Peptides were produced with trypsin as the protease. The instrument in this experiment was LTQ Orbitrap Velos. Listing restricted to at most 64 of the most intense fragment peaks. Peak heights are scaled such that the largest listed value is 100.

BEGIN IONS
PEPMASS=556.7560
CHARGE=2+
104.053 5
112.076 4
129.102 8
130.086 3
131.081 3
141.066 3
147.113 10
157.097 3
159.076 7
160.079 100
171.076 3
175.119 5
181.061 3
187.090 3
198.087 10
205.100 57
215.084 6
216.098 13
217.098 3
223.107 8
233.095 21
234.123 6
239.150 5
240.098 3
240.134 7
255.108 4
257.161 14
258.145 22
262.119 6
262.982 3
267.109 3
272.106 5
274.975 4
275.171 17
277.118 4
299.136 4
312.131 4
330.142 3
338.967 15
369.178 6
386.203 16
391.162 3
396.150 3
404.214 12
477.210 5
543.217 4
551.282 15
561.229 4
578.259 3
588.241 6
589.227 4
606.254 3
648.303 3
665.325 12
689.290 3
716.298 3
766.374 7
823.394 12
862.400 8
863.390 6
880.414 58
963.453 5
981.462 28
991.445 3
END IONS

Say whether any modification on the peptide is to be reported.
No, there is none to report.

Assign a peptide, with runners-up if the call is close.
MTGGTNFEQK, probability 99%

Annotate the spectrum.
| m/z | ion |
|---|---|
| 147.113 | y1 |
| 275.171 | y2 |
| 404.214 | y3 |
| 551.282 | y4 |
| 665.325 | y5 |
| 766.374 | y6 |
| 823.394 | y7 |
| 880.414 | y8 |
| 981.462 | y9 |
| 233.095 | b2 |
| 129.102 | y1-H2O |
| 130.086 | y1-NH3 |
| 257.161 | y2-H2O |
| 258.145 | y2-NH3 |
| 386.203 | y3-H2O |
| 648.303 | y5-NH3 |
| 862.400 | y8-H2O |
| 863.390 | y8-NH3 |
| 963.453 | y9-H2O |
| 215.084 | b2-H2O |
| 272.106 | b3-H2O |
| 205.100 | a2 |
| 262.119 | a3 |
| 131.081 | internal-TG-CO |
| 141.066 | internal-TG-H2O |
| 159.076 | internal-TG |
| 198.087 | internal-TN-H2O |
| 216.098 | internal-TN |
| 277.118 | internal-FE |
| 330.142 | internal-GGTN |
| 391.162 | internal-NFE |
| 104.053 | imm(M) |

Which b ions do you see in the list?
b2.

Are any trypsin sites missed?
Missed cleavages: none.

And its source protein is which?
Dyp-type peroxidase C-terminal domain-containing protein (MGAL_10B038734, A0A8B6GYJ9), residues 298 to 307.

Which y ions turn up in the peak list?
y1, y2, y3, y4, y5, y6, y7, y8 and y9.